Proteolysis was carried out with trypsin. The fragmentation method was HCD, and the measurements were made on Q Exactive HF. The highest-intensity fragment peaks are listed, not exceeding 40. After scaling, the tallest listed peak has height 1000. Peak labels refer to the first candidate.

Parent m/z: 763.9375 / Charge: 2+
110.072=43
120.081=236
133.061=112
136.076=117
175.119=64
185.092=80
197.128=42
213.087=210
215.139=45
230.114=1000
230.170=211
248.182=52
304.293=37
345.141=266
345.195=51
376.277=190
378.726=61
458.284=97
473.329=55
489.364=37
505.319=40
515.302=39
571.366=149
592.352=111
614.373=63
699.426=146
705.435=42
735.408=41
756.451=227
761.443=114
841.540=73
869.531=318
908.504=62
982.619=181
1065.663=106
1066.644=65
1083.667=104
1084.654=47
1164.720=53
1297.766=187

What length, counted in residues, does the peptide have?
12 residues.

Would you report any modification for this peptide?
Yes. Mods: a TMT 6/10/11-plex tag on the N-terminus.

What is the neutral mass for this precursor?
From (m/z − 1.00728) × 2 we get 1525.860 Da.

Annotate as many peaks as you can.
m/z 133.061: y1
m/z 197.128: int(LT-H2O)
m/z 213.087: y2-NH3
m/z 215.139: int(LT)
m/z 230.114: y2
m/z 230.170: cleaved tag
m/z 345.141: y3
m/z 345.195: b1
m/z 458.284: b2
m/z 571.366: b3
m/z 699.426: b4
m/z 756.451: b5
m/z 841.540: a6
m/z 869.531: b6
m/z 982.619: b7
m/z 1065.663: b8-H2O
m/z 1066.644: b8-NH3
m/z 1083.667: b8
m/z 1164.720: b9-H2O
m/z 1297.766: b10

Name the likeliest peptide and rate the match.
(+229.16)-DLIQGLLTVDPN
Posterior probability: 0.99
Also possible: -

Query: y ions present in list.
y1, y2 and y3.

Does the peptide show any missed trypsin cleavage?
Zero.